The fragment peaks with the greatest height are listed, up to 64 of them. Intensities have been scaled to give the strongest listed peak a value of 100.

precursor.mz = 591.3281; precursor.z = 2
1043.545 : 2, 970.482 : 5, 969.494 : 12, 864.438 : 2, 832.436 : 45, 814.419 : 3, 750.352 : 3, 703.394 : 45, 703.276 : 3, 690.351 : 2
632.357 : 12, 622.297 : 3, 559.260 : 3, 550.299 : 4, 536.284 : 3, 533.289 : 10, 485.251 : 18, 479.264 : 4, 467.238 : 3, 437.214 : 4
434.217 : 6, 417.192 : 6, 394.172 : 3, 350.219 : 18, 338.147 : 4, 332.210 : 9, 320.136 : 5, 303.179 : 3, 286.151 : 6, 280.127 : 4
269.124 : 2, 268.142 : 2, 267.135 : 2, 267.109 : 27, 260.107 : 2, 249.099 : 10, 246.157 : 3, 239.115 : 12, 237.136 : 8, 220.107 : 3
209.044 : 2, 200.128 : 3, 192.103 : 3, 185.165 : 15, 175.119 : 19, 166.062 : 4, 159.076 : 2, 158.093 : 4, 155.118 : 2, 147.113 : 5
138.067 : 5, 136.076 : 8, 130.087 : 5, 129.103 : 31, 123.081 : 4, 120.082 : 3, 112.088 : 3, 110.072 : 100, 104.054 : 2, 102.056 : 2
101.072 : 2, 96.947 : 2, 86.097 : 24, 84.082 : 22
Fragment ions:
mz,ion
175.119,y1+
303.179,y2+
434.217,y3+
533.289,y4+
632.357,y5+
703.394,y6+
832.436,y7+
969.494,y8+
485.251,y8++
350.219,b3+
479.264,b4+
550.299,b5+
158.093,y1-NH3+
286.151,y2-NH3+
417.192,y3-NH3+
814.419,y7-H2O+
332.210,b3-H2O+
185.165,a2+
237.136,int VH
239.115,int HE-CO
249.099,int HE-H2O
260.107,int MQ
267.109,int HE
320.136,int HEA-H2O
338.147,int HEA
437.214,int VHEA
86.097,L/I immonium
101.072,Q immonium
102.056,E immonium
104.054,M immonium
110.072,H immonium
112.088,R-NH3 immonium
Interpretation: LVHEAVVMQR - confident, 99%
PTMs: none | Chemical formula: C51H88N16O14S | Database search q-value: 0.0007 | Protein match: Large ribosomal subunit protein uL4 (rplD, A0A0K2G9L7) | Taxon: Nitrospira moscoviensis | Peptide ends: one end was not made by the enzyme

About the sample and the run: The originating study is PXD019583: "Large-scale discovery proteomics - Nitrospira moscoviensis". Organism of origin: Nitrospira moscoviensis. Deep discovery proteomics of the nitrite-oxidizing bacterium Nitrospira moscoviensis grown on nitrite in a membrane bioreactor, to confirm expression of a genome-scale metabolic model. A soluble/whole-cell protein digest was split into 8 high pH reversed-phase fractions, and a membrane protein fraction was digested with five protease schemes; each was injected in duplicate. The protein sample was treated with trypsin for digestion. MS instrument: Q Exactive.